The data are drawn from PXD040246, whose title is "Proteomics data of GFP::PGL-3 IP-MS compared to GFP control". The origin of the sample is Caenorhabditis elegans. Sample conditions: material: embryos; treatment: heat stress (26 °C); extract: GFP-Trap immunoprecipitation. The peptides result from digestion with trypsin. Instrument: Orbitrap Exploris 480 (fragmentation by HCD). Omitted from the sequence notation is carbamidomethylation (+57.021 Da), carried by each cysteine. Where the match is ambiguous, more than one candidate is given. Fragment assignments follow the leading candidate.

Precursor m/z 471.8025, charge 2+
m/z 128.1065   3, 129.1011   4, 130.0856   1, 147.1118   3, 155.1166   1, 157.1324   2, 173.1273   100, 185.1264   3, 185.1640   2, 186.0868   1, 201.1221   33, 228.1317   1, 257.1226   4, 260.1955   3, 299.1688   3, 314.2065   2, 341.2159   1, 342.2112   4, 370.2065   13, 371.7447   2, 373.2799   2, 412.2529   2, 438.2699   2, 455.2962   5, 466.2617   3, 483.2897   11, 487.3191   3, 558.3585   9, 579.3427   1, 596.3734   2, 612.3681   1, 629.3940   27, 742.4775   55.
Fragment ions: 147.1118 [y1 +K], 260.1955 [y2 +I], 373.2799 [y3 +I], 487.3191 [y4 +N], 558.3585 [y5 +A], 629.3940 [y6 +A], 742.4775 [y7 +I], 371.7447 [y7 2+], 201.1221 [b2 +TV], 314.2065 [b3 +I], 129.1011 [y1-H2O], 130.0856 [y1-NH3], 612.3681 [y6-NH3], 438.2699 [b5-H2O], 173.1273 [a2], 157.1324 [internal-IA-CO], 185.1264 [internal-IA], 186.0868 [internal-AN], 228.1317 [internal-NI], 257.1226 [internal-AAN], 299.1688 [internal-ANI], 341.2159 [internal-NII], 370.2065 [internal-IAAN], 412.2529 [internal-ANII]
Interpretation: TVIAANIIK
Probability: 99%
Modified residues: none
Elemental formula: C43H79N11O12
Calculated monoisotopic mass: 941.5910 Da
Share of listed intensity explained: 89%
Cleavages seen: 7 of 8
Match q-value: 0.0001
Protein: Dicer-related helicase (drh-1, G5EDI8)
Location: 321-329
Measured neutral mass: 941.590 Da
Order not shown by the fragments: T1-V2